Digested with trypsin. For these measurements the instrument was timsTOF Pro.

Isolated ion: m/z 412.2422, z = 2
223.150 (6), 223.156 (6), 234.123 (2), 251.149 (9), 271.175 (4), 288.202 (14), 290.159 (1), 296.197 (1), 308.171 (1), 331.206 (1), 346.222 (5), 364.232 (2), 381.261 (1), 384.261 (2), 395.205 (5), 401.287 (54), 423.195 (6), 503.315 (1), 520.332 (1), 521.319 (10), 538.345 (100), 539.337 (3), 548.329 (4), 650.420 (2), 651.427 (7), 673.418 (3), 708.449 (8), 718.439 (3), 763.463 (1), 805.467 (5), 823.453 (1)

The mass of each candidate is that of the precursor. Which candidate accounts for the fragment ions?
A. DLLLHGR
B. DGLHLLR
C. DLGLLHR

The answer is DGLHLLR, option B. Matched b and y ion counts: 1 for A, 6 for B and 2 for C.

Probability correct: 0.99
Explained peaks: 223.156 [int(LH-28)]; 251.149 [int(LH)]; 271.175 [y2-17]; 288.202 [y2]; 308.171 [int(GLH)]; 364.232 [int(LHL)]; 384.261 [y3-17]; 395.205 [a4]; 401.287 [y3]; 423.195 [b4]; 520.332 [y4-18]; 521.319 [y4-17]; 538.345 [y4]; 651.427 [y5]; 708.449 [y6]